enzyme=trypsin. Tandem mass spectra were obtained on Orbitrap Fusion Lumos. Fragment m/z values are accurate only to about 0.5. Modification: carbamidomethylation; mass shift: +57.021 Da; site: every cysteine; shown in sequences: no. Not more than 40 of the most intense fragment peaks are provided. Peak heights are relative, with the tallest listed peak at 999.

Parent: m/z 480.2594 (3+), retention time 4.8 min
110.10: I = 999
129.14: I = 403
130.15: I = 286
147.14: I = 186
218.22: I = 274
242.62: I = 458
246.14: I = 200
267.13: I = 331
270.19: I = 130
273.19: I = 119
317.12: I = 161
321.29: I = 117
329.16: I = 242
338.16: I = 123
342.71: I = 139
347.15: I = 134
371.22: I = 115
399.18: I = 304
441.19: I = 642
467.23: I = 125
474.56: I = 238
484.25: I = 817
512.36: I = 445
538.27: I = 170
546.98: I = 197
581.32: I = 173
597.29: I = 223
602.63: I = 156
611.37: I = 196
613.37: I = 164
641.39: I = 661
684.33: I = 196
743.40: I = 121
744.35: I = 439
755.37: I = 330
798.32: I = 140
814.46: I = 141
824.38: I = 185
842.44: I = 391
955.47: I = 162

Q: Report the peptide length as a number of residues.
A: It has 12 residues.

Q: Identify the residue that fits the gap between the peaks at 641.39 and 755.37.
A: The gap equals 113.98 and corresponds to asparagine (N), which has a residue mass of 114.04.

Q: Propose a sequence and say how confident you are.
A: IRELENSLHEAK
Confidence in the match: firm

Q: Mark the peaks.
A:
mz,ion
147.14,y1
218.22,y2
347.15,y3
484.25,y4
242.62,y4^2
597.29,y5
684.33,y6
342.71,y6^2
798.32,y7
267.13,y7^3
270.19,b2
399.18,b3
512.36,b4
641.39,b5
321.29,b5^2
755.37,b6
842.44,b7
955.47,b8
546.98,b9^2
611.37,b10^2
129.14,y1-H2O
329.16,y3-H2O
467.23,y4-NH3
371.22,a3
613.37,a5
538.27,b9-NH3^2 or b9-H2O^2
474.56,prec-H2O^3
110.10,imm(H)

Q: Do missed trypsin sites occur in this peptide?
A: The count is 1, after R2.

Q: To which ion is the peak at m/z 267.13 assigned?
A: The m/z 267.13 peak is y7^3, meaning the last 7 residues (NSLHEAK), charge 3+.